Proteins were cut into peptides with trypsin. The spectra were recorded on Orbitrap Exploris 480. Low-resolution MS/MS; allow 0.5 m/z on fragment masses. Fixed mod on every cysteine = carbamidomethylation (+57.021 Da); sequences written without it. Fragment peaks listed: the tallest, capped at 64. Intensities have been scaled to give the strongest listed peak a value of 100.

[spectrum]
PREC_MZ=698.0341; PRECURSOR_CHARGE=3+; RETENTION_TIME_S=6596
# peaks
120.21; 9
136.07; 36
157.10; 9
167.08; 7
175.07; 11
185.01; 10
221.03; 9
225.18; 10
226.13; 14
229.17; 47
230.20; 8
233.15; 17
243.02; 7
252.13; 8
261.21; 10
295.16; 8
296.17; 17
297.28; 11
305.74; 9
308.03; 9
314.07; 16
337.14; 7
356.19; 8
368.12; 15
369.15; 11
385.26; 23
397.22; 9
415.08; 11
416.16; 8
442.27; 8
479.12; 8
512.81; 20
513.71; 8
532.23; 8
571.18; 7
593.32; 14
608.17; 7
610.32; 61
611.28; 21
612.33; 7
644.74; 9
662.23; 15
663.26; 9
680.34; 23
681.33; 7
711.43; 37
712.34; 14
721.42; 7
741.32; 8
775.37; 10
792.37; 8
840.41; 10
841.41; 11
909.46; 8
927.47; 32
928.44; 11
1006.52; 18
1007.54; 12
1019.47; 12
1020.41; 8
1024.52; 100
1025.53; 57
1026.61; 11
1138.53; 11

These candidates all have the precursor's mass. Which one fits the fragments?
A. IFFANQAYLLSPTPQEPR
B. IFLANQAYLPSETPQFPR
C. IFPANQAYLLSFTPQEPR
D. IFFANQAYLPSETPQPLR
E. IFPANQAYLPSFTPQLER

Choose D, IFFANQAYLPSETPQPLR. The b and y ion matches total 9 for A, 3 for B, 5 for C, 16 for D and 4 for E.

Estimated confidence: confident, 99%
Assigned peaks:
- 120.21: imm(F)
- 136.07: imm(Y)
- 157.10: y1-H2O
- 175.07: y1
- 233.15: a2
- 261.21: b2
- 305.74: y5^2
- 356.19: y6^2
- 385.26: y3
- 479.12: b4
- 512.81: y9^2
- 593.32: b5
- 610.32: y5
- 611.28: y5 M+1
- 711.43: y6
- 712.34: y6 M+1
- 721.42: b6
- 775.37: b7-NH3
- 792.37: b7
- 840.41: y7
- 909.46: y8-H2O
- 927.47: y8
- 928.44: y8 M+1
- 1006.52: y9-H2O
- 1007.54: y9-H2O M+1
- 1024.52: y9
- 1025.53: y9 M+1